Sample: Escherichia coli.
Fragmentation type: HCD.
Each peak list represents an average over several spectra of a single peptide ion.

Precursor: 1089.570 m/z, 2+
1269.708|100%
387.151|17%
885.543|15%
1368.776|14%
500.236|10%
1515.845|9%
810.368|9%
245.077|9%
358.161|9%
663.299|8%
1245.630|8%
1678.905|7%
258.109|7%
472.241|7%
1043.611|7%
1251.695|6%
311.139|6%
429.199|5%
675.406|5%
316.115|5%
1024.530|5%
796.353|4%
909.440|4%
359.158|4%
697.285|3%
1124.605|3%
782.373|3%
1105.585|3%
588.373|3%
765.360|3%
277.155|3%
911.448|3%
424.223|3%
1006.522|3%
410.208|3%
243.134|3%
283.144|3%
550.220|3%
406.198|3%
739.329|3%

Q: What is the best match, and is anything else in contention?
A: AADEIYFVPEGTPLSTQLVK [confident]

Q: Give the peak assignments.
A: int. EI 243.134; int. DE 245.077; b3 258.109; int. IY 277.155; int. YF-CO 283.144; int. YF 311.139; int. ADE 316.115; int. DEI 358.161; a4 359.158; b4 387.151; int. EIY 406.198; int. YFV 410.208; int. IYF 424.223; int. ADEI 429.199; a5 472.241; b5 500.236; y5 588.373; b6 663.299; y6 675.406; a7 782.373; b7 810.368; y8 885.543; b8 909.440; y10 1043.611; y12-H2O 1251.695; y12 1269.708; y13 1368.776; y14 1515.845; y15 1678.905

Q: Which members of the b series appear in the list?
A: b3, b4, b5, b6, b7 and b8.

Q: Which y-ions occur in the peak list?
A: y5, y6, y8, y10, y12, y13, y14 and y15.